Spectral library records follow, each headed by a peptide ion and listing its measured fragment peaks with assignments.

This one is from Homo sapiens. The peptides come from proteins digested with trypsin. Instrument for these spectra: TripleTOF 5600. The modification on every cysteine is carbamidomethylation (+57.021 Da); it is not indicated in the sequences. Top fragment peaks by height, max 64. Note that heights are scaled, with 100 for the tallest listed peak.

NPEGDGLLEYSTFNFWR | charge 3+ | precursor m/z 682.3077
  (727.395;100)
  (622.293;98)
  (814.402;94)
  (957.441;94) y7
  (769.378;94) y5
  (120.081;93) imm F
  (586.291;93)
  (136.075;87) imm Y
  (957.479;86)
  (812.466;81)
  (796.374;80) b8
  (925.415;77) b9
  (666.268;69) b7-NH3
  (86.096;68) imm L/I
  (870.411;63) y6
  (743.373;61)
  (1120.479;61)
  (570.206;60) b6
  (1120.542;55) y8
  (646.311;54)
  (941.491;52)
  (508.271;51) y3
  (908.400;51) b9-NH3
  (727.343;49)
  (961.477;49)
  (517.249;47)
  (1084.452;45)
  (769.343;44)
  (311.138;43)
  (426.191;43)
  (779.342;43) b8-NH3
  (830.410;43)
  (361.186;40)
  (816.406;40)
  (699.392;37)
  (655.289;37)
  (409.190;37)
  (468.239;37)
  (1249.583;37) y9
  (605.282;37) y4-NH3
  (625.284;37) y9++
  (699.354;37)
  (597.271;32)
  (1108.555;32)
  (1124.541;32)
  (398.165;32) b4
  (201.117;32)
  (922.438;32)
  (678.334;31)
  (722.873;31)
  (102.057;31)
  (815.435;31)
  (221.123;31)
  (312.177;31)
  (380.174;31)
  (403.232;31)
  (444.182;31)
  (622.320;31) y4
  (752.351;31) y5-NH3
  (921.402;31)
  (964.529;31)
  (1102.510;31) y8-H2O
Confidence in the match: 0.99